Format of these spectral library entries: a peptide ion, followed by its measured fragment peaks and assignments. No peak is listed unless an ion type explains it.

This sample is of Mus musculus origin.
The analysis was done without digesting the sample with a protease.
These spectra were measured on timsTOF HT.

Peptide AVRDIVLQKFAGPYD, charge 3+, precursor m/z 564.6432
404.23 13 int(QKF)
555.32 61 b5
576.85 24 b10-H2O^2
577.34 14 b10-NH3^2
585.85 13 b10^2
649.88 50 b12^2
654.39 100 b6
669.28 15 y6
767.48 40 b7
895.54 52 b8
925.45 13 y8
Confidence in the match: 0.99

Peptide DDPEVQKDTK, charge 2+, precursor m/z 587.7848
231.06 2 b2
248.16 10 y2
326.17 3 int(PEV)
328.12 4 b3
363.19 6 y3
372.19 3 int(QKD)
454.23 4 int(PEVQ)
457.16 7 b4
463.75 9 y8-H2O^2
472.76 100 y8^2
473.28 3 y4-H2O
491.28 4 y4
528.23 2 a5
530.27 14 y9^2
556.23 4 b5
578.78 8 prec-H2O^2
579.28 10 prec-NH3^2
582.33 3 int(PEVQK)
601.33 3 y5-H2O
602.32 2 y5-NH3
619.34 14 y5
697.35 15 int(PEVQKD)
700.40 3 y6-H2O
718.41 20 y6
812.38 2 b7
829.43 3 y7-H2O
847.45 12 y7
909.39 2 b8-H2O
927.41 17 b8
944.51 20 y8
1028.46 1 b9
Confidence in the match: 0.99